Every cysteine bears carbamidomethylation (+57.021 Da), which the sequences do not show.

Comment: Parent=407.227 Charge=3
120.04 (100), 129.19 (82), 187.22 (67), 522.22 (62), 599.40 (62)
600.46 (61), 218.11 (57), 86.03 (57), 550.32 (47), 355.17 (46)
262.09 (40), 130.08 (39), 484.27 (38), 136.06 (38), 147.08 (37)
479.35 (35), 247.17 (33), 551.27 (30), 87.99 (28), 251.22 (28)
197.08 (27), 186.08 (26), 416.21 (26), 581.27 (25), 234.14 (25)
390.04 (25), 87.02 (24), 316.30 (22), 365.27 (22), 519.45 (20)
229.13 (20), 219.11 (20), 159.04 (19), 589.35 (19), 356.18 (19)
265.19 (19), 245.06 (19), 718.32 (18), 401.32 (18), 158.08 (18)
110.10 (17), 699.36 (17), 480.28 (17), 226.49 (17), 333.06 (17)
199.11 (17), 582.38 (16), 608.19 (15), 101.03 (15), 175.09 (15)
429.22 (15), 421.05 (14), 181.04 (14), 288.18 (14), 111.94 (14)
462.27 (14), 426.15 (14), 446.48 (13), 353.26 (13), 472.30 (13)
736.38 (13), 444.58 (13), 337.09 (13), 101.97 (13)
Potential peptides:
1) KLLEDAANFAK | secure, 99%
PTMs: none; Chemical formula: C55H90N14O17; Monoisotopic mass: 1218.6608 Da; Explained intensity: 31%; Measured neutral mass: 1218.659 Da
Annotation:
147.08: y1
218.11: y2
365.27: y3
479.35: y4
550.32: y5
736.38: y7
355.17: b3
484.27: b4
599.40: b5
101.03: a1
401.32: precursor-H2O^3
86.03: imm L/I
120.04: imm F

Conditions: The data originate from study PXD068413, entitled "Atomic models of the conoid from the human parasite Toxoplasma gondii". This one is from Toxoplasma gondii. Enzymatic digestion was performed using trypsin. Instrument of acquisition: Orbitrap Eclipse. The fragment scans are low resolution (about ±0.5 m/z).